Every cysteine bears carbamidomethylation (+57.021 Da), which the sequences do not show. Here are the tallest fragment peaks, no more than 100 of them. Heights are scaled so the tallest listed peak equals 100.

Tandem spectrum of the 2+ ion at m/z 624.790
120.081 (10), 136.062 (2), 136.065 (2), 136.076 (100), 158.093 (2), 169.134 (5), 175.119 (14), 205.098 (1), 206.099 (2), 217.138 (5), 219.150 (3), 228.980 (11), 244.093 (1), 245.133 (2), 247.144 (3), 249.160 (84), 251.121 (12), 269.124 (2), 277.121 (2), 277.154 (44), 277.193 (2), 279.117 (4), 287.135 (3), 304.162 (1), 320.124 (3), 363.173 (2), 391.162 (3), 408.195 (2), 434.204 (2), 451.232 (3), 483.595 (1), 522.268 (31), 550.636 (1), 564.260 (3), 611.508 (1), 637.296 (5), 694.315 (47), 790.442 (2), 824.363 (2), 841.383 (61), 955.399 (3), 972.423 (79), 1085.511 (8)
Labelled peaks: 175.119 y1 +R; 304.162 y2 +E; 451.232 y3 +F; 522.268 y4 +A; 637.296 y5 +D; 694.315 y6 +G; 841.383 y7 +F; 972.423 y8 +M; 1085.511 y9 +L; 277.154 b2 +YL; 408.195 b3 +M; 158.093 y1-NH3; 287.135 y2-NH3; 434.204 y3-NH3; 824.363 y7-NH3; 955.399 y8-NH3; 249.160 a2; 205.098 int. FG; 217.138 int. LM-CO; 244.093 int. GDA; 245.133 int. LM; 251.121 int. MF-CO; 277.121 int. FE; 279.117 int. MF; 320.124 int. FGD; 391.162 int. FGDA; 120.081 imm F; 136.076 imm Y
Peptide matches:
#1 YLMFGDAFER: 0.99
Modified residues: none
Chemical formula: C58H81N13O16S
Calculated mass: 1247.5645 Da
Intensity explained: 93%
Bond coverage: 9 of 9
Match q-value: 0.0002
Measured neutral mass: 1247.565 Da
Residues whose order the peaks leave open: none

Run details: Experimental condition: organism: Metallosphaera javensis; material: whole cells; treatment: none (host monoculture). The enzyme used for digestion was trypsin. Spectra were acquired by HCD fragmentation; the instrument was Orbitrap Exploris 480.